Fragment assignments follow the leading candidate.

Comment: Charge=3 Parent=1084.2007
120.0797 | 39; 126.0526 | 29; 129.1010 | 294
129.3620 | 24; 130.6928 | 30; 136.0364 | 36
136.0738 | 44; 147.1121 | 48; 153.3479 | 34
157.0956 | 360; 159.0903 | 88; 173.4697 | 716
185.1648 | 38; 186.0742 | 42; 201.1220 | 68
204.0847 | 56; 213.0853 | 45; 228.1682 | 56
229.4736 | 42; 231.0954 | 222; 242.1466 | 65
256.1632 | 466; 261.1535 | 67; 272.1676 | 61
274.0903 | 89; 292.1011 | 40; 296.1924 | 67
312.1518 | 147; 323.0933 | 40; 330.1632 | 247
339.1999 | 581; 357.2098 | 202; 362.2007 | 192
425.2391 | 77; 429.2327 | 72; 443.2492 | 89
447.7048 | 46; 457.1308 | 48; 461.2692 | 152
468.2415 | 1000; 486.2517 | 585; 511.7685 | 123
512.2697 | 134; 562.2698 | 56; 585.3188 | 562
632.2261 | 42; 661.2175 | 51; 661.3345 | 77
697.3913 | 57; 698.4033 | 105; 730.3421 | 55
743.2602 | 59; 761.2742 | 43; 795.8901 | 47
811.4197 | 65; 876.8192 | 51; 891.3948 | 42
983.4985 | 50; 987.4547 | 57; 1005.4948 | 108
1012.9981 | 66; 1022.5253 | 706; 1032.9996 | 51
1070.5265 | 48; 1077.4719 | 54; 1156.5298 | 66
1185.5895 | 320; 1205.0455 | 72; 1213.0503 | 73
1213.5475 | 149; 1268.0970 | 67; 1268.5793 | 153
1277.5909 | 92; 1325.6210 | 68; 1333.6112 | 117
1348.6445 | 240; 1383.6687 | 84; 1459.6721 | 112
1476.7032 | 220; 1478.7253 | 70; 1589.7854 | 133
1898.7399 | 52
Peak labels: y(1) +K (147.1121), y(2) +N (261.1535), y(3) +T (362.2007), y(4) +V (461.2692), y(6) +HV (697.3913), y(9) +PNN (1022.5253), y(9)++ (511.7685), y(10) +Y (1185.5895), y(11) +Y (1348.6445), y(12) +Q (1476.7032), y(13) +I (1589.7854), y(20)++ (1213.0503), y(22)++ +IQ (1333.6112), b(1) +[Carbamyl]-L (157.0956), b(2) +V (256.1632), b(3) +T (357.2098), b(4) +E (486.2517), b(5) +V (585.3188), b(6) +I (698.4033), y(9)-NH3 (1005.4948), y(12)-NH3 (1459.6721), y(12)-NH3++ (730.3421), y(21)-NH3++ (1268.5793), b(3)-H2O (339.1999), b(4)-H2O (468.2415), a(1) (129.1010), a(2) (228.1682), int VT (201.1220), int TE-H2O (213.0853), int TE (231.0954), int IQ (242.1466), int VTE-H2O (312.1518), int VTE (330.1632), int VTEV (429.2327), int TEVI (443.2492), int PNNHV (562.2698), int PNNHVV (661.3345), imm(F) (120.0797), imm(Y) (136.0738), imm(W) (159.0903), y(9)++ isotope (512.2697), y(20)++ isotope (1213.5475)
Interpretation: [Carbamyl]-LVTEVIQNGDDFTWIQYYPNNHVVTNK - 0.90
Modified residues: carbamylation on the N-terminus | Theoretical neutral mass: 3249.5731 Da | Bonds covered: 17 of 26 | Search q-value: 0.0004 | From protein: Gastrotropin-like protein (ROHU_003058, A0A498LG54) | Order not fixed by the main ion series: N8-W14, P19-N21, H22-V23

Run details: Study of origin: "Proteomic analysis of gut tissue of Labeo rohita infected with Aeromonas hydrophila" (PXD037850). Biological source: Labeo rohita. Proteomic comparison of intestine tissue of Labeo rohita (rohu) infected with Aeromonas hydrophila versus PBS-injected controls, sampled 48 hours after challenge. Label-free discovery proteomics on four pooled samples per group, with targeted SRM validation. Conditions of this sample: material: intestine tissue; treatment: vehicle (PBS injection); time: 48 hours post infection. The protein sample was treated with trypsin for digestion. Spectra from Orbitrap Fusion, fragmentation method HCD.